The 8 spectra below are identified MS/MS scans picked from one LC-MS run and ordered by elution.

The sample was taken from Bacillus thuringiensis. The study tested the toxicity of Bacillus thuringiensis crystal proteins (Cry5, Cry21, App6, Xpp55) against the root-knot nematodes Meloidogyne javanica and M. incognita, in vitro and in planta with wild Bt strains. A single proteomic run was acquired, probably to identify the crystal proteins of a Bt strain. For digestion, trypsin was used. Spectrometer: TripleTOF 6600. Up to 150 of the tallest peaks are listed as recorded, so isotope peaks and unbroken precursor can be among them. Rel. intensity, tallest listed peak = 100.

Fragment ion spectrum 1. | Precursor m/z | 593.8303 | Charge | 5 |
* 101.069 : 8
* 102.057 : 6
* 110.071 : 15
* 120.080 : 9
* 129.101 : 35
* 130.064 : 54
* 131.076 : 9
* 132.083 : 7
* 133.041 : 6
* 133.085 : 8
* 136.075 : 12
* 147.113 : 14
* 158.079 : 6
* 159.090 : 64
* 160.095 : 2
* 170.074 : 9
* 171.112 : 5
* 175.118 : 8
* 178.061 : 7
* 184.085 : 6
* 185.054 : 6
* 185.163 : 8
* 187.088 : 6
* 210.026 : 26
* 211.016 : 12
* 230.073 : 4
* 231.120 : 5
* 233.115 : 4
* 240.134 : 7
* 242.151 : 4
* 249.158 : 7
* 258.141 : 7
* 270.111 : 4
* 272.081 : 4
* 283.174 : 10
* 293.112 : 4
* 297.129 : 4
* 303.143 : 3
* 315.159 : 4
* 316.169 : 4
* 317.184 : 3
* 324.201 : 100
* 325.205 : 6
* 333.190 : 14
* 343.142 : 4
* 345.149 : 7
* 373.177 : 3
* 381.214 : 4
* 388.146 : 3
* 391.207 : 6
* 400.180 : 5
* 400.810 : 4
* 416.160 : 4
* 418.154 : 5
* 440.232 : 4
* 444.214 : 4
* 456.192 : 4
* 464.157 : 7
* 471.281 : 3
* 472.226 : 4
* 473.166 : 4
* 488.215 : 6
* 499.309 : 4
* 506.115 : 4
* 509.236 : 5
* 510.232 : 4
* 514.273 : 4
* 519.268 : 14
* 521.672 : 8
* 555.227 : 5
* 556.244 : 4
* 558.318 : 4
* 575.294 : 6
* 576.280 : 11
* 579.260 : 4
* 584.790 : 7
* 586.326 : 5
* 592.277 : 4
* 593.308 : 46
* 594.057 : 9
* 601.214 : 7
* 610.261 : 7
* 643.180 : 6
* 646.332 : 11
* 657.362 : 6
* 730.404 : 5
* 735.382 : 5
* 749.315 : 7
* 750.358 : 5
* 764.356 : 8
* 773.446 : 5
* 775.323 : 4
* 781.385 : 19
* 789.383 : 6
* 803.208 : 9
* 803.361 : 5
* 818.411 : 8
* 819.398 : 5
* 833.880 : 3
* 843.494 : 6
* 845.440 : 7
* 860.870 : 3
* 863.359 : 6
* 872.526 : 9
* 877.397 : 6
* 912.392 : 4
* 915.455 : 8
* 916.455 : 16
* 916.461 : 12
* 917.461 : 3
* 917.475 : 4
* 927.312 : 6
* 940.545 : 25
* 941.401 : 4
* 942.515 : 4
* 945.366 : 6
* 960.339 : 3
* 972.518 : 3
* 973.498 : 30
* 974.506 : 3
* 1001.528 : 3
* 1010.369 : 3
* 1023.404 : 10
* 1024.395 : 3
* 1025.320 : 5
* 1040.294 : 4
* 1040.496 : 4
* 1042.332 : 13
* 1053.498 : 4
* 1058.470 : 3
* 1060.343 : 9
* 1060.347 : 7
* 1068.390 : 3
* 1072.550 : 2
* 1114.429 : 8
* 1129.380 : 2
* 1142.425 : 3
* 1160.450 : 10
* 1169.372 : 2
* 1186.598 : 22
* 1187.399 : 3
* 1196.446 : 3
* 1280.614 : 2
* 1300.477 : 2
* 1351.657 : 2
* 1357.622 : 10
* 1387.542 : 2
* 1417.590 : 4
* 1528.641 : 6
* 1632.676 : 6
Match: EKC(+57.02)HC(+57.02)DDDWSSQEKHC(+57.02)NDDWWK
Chance of being right: 0.99
Assigned peaks:
mz,ion
102.057,a1
110.071,imm H
129.101,y1-H2O
133.041,imm C(cam)
147.113,y1
159.090,imm W
160.095,imm W iso1
240.134,b2-H2O
258.141,b2
316.169,y2-NH3
333.190,y2
464.157,b7-H2O 2+
473.166,b7 2+
506.115,internal C(+57.02)DDD
519.268,y3
521.672,b8-H2O 2+
555.227,b4
749.315,y5
863.359,y6
927.312,b7-H2O
1023.404,y7
1042.332,b8-H2O
1060.347,b8
1142.425,y8-H2O
1160.450,y8
1417.590,y10
1528.641,y11-NH3
1632.676,y12

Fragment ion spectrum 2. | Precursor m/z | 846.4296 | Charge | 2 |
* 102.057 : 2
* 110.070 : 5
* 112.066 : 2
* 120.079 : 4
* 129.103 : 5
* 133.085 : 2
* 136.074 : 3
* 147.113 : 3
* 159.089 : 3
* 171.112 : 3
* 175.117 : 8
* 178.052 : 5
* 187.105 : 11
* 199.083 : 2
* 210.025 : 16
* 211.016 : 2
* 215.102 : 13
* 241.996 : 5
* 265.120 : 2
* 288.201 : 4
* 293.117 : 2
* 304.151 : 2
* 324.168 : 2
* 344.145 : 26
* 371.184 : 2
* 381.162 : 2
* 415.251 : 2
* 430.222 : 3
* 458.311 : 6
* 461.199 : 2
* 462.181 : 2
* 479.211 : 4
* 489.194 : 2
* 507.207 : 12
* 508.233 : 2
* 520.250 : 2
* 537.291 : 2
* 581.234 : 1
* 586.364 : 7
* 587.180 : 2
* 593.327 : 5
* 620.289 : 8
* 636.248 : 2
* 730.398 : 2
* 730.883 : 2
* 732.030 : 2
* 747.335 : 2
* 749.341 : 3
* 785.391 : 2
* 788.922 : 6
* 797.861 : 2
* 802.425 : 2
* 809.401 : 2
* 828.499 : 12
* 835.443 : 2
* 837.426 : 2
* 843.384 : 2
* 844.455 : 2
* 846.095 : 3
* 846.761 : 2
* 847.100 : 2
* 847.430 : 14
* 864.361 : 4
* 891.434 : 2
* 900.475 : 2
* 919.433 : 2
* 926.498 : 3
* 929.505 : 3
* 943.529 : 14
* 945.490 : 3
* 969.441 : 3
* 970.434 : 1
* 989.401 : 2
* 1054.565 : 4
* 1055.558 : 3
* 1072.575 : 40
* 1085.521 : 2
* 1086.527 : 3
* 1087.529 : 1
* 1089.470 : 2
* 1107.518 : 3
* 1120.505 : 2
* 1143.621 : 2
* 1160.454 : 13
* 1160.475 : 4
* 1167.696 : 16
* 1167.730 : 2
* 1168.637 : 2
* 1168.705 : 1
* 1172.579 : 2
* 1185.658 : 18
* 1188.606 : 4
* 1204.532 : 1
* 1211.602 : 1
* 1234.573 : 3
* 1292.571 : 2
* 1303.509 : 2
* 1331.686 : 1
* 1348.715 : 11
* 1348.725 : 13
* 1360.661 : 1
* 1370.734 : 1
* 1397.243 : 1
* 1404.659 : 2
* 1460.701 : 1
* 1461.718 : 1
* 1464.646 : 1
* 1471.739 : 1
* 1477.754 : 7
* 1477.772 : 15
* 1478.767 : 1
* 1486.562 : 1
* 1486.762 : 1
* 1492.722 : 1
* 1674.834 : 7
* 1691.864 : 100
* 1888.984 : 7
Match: DVEYIEDNKQGILR
Chance of being right: 0.99
Assigned peaks:
mz,ion
136.074,imm Y
171.112,internal GI
175.117,y1
187.105,a2
215.102,b2
288.201,y2
344.145,b3
458.311,y4
479.211,a4
489.194,b4-H2O
507.207,b4
586.364,y5
593.327,y10 2+
620.289,b5
730.883,y12-NH3 2+
749.341,b6
788.922,y13 2+
828.499,y7
837.426,p-H2O 2+
864.361,b7
926.498,y8-NH3
943.529,y8
1054.565,y9-H2O
1072.575,y9
1089.470,b9-NH3
1168.637,y10-NH3
1185.658,y10
1234.573,b10
1331.686,y11-NH3
1348.725,y11
1404.659,b12
1477.772,y12
1478.767,y12 iso1
1691.864,p

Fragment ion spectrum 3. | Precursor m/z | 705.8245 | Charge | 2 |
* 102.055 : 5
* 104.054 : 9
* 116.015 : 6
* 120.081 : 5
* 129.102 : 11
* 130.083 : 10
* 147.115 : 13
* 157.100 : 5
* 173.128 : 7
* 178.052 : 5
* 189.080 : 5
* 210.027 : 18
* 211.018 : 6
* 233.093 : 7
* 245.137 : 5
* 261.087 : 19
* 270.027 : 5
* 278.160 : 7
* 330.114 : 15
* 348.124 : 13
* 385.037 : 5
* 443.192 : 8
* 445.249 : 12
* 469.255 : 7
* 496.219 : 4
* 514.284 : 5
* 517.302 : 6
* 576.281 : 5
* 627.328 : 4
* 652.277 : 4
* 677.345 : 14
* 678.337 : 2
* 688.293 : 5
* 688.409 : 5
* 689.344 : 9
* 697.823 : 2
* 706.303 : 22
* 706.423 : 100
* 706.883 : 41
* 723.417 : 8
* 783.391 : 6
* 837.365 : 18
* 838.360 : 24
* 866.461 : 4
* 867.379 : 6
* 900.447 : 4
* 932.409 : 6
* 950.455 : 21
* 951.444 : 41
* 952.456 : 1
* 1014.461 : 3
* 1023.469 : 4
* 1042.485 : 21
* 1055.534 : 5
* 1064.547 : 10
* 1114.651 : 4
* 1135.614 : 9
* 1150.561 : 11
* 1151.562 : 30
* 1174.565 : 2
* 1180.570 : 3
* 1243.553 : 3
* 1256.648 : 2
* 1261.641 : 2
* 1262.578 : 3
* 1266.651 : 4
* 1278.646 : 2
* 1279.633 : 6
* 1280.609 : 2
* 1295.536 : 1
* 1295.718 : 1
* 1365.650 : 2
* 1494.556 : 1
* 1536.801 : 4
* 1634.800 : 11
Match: MESILC(+57.02)C(+57.02)EQIK
Chance of being right: 0.99
Assigned peaks:
mz,ion
102.055,imm E
104.054,imm M
129.102,y1-H2O
147.115,y1
233.093,a2
261.087,b2
330.114,b3-H2O
348.124,b3
443.192,b4-H2O
517.302,y4
677.345,y5
837.365,y6
950.455,y7
1150.561,y9
1262.578,y10-NH3
1279.633,y10

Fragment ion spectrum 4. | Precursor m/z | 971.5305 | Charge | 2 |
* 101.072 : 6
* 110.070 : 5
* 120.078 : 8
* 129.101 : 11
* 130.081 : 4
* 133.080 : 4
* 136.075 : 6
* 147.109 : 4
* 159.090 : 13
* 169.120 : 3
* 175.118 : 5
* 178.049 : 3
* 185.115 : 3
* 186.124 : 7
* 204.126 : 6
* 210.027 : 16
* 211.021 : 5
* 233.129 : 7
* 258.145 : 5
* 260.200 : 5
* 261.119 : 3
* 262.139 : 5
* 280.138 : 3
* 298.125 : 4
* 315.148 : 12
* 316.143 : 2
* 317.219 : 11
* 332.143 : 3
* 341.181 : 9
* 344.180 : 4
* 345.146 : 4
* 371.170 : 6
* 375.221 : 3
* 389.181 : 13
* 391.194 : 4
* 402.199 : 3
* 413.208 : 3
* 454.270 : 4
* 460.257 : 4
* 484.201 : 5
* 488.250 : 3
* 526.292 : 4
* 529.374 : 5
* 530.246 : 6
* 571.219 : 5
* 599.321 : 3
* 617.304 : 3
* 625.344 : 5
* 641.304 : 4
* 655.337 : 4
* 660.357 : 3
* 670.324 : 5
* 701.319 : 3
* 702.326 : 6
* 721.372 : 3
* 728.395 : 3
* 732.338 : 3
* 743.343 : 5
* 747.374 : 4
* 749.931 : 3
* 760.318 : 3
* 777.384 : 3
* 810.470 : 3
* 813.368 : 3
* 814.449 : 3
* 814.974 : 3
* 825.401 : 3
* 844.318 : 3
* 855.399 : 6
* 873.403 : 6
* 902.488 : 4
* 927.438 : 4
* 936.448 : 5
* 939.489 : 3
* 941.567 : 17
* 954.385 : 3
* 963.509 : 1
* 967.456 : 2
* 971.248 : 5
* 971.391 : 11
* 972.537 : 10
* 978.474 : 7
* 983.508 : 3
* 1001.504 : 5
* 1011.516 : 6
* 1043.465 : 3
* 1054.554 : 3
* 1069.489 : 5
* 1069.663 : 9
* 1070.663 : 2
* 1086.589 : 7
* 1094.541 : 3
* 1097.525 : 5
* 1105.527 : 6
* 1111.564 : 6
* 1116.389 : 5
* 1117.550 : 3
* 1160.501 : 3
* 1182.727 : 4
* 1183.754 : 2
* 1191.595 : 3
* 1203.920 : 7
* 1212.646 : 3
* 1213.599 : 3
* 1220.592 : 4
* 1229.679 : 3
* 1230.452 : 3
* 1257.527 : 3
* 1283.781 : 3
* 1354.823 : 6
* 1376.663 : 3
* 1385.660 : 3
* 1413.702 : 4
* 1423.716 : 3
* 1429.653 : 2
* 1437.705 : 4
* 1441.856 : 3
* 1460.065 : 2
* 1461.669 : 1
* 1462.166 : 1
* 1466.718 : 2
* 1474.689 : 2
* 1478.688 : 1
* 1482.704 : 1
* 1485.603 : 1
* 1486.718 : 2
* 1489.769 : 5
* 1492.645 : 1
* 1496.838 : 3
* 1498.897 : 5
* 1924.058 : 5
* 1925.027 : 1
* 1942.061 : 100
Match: WQEGSATLKPSLDLVGKI
Chance of being right: 0.99
Assigned peaks:
mz,ion
101.072,imm Q
159.090,imm W
260.200,y2
298.125,b2-NH3
315.148,b2
317.219,y3
526.292,internal PSLDL
529.374,y5
571.219,b5-NH3
749.931,y15 2+
760.318,b7
855.399,b8-H2O
873.403,b8
941.567,y9
983.508,b9-H2O
1001.504,b9
1069.663,y10
1070.663,y10 iso1
1182.727,y11
1283.781,y12
1354.823,y13
1413.702,b13
1441.856,y14
1498.897,y15
1942.061,p

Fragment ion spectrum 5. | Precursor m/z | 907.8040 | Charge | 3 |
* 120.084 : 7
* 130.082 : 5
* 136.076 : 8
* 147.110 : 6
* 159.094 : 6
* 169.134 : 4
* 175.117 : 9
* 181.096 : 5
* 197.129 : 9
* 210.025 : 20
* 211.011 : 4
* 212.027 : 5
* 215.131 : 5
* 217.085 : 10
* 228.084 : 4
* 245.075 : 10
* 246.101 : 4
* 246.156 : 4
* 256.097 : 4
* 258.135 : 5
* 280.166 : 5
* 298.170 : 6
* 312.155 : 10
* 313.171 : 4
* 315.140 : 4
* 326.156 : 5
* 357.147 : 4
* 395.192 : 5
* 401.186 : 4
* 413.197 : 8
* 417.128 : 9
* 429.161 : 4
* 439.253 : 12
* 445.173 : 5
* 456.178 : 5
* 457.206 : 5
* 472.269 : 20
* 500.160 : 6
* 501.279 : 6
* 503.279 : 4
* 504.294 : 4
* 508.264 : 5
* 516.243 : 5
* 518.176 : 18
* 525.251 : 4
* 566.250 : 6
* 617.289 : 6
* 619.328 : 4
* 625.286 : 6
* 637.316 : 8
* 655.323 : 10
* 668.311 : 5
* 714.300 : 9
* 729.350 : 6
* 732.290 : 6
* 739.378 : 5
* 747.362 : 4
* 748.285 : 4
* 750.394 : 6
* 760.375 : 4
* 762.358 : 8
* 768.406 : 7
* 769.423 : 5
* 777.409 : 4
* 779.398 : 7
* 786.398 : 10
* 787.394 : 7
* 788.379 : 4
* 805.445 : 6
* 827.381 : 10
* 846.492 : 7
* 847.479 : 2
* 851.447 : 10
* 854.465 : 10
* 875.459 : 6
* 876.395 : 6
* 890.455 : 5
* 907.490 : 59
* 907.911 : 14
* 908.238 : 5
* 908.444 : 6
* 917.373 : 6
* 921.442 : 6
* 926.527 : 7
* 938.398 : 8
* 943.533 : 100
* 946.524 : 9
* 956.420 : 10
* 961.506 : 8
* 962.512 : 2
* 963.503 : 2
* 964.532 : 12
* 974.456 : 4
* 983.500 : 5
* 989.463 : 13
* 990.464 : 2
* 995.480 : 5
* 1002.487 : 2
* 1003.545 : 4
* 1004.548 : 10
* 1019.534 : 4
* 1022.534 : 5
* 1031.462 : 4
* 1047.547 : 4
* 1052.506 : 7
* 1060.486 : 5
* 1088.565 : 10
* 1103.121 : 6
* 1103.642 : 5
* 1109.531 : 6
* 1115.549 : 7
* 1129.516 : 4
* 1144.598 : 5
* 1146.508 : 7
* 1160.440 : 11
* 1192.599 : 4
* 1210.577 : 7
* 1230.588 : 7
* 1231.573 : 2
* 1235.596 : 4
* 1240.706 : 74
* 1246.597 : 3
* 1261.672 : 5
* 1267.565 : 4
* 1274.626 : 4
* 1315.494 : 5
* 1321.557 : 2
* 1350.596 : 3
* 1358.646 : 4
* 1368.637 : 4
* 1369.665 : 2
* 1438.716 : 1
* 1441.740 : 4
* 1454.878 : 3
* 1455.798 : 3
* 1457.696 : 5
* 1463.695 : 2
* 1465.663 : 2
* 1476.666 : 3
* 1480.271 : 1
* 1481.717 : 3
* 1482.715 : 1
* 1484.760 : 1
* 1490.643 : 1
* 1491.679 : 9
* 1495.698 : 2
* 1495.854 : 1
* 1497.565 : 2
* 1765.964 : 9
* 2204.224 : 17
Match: DEGDTPVIEPVDTLPTVPPGFKLER
Chance of being right: 0.90
Assigned peaks:
mz,ion
175.117,y1
217.085,a2
245.075,b2
312.155,internal PVD
417.128,b4
439.253,internal PVIE
472.269,y8 2+
500.160,b5-H2O
518.176,b5
714.300,b7
827.381,b8
846.492,y7
926.527,y8-NH3
938.398,b9-H2O
943.533,y8
956.420,b9
1004.548,y18 2+
1240.706,y11
1267.565,b12
1350.596,b13-H2O
1368.637,b13
1463.695,b14-H2O
1481.717,b14
1482.715,b14 iso1
1765.964,y16
2204.224,y20

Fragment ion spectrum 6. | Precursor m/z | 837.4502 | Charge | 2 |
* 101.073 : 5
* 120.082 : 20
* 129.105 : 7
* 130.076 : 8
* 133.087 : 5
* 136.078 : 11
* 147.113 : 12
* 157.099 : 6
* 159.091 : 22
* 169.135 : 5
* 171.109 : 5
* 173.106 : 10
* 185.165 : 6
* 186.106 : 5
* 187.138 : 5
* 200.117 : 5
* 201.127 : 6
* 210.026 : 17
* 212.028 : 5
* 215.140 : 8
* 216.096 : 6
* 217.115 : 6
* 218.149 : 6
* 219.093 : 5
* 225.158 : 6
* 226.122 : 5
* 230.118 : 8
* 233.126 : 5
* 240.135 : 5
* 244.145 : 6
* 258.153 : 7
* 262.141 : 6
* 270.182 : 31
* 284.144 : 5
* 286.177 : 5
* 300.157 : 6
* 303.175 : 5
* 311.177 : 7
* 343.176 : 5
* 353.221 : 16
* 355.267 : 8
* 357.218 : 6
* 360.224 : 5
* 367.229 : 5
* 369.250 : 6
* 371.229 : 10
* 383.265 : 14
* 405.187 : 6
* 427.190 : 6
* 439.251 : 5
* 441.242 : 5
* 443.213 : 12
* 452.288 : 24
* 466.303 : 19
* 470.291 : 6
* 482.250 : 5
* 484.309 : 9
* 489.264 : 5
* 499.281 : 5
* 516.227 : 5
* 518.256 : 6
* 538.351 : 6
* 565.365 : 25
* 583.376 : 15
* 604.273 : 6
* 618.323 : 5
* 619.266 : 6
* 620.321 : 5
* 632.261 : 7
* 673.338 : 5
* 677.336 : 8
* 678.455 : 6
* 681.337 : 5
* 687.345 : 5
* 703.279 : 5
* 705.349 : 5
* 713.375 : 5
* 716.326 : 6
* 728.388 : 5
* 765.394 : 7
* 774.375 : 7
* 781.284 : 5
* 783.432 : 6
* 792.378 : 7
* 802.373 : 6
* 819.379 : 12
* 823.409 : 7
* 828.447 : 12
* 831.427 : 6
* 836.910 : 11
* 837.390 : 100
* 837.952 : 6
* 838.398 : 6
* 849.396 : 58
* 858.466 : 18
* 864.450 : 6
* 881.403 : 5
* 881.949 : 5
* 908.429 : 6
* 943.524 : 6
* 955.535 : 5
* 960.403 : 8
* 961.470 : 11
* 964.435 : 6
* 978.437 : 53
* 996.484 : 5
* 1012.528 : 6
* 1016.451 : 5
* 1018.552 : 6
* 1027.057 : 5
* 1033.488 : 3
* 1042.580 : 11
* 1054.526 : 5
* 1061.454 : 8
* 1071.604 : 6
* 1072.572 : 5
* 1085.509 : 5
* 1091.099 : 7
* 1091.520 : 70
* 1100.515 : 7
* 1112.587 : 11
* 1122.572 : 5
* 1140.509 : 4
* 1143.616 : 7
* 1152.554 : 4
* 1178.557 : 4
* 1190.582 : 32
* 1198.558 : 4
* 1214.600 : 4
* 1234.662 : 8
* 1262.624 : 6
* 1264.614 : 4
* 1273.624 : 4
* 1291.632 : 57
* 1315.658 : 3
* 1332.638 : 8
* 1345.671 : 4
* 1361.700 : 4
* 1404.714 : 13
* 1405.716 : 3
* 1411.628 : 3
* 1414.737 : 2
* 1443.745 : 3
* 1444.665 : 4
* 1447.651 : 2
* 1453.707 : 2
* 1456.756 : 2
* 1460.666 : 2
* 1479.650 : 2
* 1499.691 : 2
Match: IGVLTVLEGSTDEAAAK
Chance of being right: 0.99
Assigned peaks:
mz,ion
147.113,y1
157.099,internal GV
201.127,y2-NH3
215.140,internal LT
218.149,y2
270.182,b3
300.157,internal LEG
355.267,a4
360.224,y4
371.229,internal GVLT
383.265,b4
466.303,b5-H2O
484.309,b5
489.264,y5
565.365,b6-H2O
583.376,b6
678.455,b7-H2O
705.349,y7
774.375,y8-H2O
792.378,y8
828.447,p-H2O 2+
849.396,y9
978.437,y10
1091.520,y11
1190.582,y12
1273.624,y13-H2O
1291.632,y13
1404.714,y14
1405.716,y14 iso1
1456.756,b15

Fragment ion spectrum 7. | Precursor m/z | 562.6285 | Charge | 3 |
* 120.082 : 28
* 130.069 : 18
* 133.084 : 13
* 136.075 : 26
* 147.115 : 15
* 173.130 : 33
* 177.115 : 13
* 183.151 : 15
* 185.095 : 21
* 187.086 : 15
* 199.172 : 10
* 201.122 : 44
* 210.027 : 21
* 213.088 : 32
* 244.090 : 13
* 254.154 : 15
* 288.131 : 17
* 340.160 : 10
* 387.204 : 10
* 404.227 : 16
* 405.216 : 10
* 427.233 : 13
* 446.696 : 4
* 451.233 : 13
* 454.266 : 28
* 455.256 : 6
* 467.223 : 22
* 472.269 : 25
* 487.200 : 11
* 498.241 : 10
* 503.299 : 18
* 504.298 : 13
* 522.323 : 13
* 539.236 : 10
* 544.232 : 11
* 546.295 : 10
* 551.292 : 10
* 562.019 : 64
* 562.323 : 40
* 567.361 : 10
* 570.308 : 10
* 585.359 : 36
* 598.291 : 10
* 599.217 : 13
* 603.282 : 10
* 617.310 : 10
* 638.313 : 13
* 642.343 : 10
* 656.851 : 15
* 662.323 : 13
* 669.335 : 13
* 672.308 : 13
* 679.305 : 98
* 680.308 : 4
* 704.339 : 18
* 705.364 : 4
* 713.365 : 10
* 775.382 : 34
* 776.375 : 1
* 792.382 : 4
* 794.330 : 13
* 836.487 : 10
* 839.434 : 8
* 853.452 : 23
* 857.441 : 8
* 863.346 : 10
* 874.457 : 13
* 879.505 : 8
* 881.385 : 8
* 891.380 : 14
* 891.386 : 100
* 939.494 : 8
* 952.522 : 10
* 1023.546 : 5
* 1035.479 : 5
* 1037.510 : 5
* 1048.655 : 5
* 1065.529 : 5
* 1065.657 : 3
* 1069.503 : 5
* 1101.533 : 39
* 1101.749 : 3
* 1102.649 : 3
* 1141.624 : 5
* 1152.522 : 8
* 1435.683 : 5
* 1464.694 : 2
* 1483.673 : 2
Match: SLLSAIPLPDPDYER
Chance of being right: 0.99
Assigned peaks:
mz,ion
136.075,imm Y
173.130,a2
201.122,b2
340.160,y5 2+
454.266,b5-H2O
467.223,y3
472.269,b5
585.359,b6
679.305,y5
680.308,y5 iso1
794.330,y6
891.386,y7
1101.533,y9

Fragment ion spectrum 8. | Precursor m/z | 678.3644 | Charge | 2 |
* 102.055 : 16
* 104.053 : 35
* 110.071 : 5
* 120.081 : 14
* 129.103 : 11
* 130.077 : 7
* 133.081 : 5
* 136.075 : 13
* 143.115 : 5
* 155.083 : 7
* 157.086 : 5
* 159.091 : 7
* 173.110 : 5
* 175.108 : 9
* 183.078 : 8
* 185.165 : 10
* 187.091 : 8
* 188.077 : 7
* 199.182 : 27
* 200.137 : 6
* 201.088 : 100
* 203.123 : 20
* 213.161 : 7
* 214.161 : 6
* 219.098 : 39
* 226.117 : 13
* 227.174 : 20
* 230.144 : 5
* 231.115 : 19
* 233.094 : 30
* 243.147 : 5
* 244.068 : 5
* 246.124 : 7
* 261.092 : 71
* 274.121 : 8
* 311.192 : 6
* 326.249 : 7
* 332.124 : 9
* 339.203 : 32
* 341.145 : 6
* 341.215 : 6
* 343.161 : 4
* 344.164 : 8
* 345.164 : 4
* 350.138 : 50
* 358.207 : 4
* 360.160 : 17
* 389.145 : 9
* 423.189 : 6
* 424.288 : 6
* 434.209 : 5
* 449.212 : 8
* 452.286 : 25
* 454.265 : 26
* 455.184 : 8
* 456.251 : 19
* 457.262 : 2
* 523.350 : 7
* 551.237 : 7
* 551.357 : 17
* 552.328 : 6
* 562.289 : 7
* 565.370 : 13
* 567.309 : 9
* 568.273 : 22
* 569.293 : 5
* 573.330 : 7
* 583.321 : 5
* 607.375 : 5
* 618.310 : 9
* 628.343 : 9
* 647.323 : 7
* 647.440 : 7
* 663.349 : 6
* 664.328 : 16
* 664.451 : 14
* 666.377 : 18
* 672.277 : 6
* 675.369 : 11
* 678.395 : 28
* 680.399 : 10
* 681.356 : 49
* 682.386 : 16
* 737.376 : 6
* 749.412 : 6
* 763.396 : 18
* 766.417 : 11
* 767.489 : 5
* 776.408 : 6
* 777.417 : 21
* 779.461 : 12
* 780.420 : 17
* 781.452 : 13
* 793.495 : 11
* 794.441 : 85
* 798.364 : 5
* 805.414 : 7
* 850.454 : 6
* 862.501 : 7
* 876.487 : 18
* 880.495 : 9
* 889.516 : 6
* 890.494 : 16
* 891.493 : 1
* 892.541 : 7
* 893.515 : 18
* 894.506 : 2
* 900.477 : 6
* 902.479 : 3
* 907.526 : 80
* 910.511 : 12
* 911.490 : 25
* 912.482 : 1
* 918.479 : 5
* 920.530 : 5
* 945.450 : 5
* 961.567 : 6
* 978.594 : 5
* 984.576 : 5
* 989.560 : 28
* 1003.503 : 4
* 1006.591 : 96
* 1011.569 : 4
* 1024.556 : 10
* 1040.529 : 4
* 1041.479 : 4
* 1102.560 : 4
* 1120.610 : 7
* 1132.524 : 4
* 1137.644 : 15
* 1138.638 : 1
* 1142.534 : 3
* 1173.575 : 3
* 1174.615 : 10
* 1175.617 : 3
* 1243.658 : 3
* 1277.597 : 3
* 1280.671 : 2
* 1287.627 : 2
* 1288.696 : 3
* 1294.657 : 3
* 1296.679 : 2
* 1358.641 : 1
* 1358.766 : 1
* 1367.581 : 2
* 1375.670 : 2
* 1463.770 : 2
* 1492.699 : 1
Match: LLNDPQLLVMEA
Chance of being right: 0.99
Assigned peaks:
mz,ion
102.055,imm E
104.053,imm M
185.165,internal LV-CO
199.182,a2
201.088,y2-H2O
203.123,internal VM-CO
213.161,internal LV
219.098,y2
226.117,internal PQ
227.174,b2
231.115,internal VM
233.094,internal ME-CO
261.092,internal ME
332.124,y3-H2O
339.203,internal PQL
341.145,internal DPQ
341.215,b3
343.161,internal LND
350.138,y3
360.160,internal VME
449.212,y4
452.286,internal PQLL
456.251,b4
551.357,internal PQLLV
562.289,y5
663.349,b6-H2O
664.328,b6-NH3
675.369,y6
681.356,b6
777.417,b7-NH3
794.441,b7
889.516,b8-H2O
890.494,b8-NH3
891.493,b8-NH3 iso1
900.477,y8
907.526,b8
978.594,a9
989.560,b9-NH3
1006.591,b9
1120.610,b10-NH3
1137.644,b10
1138.638,b10 iso1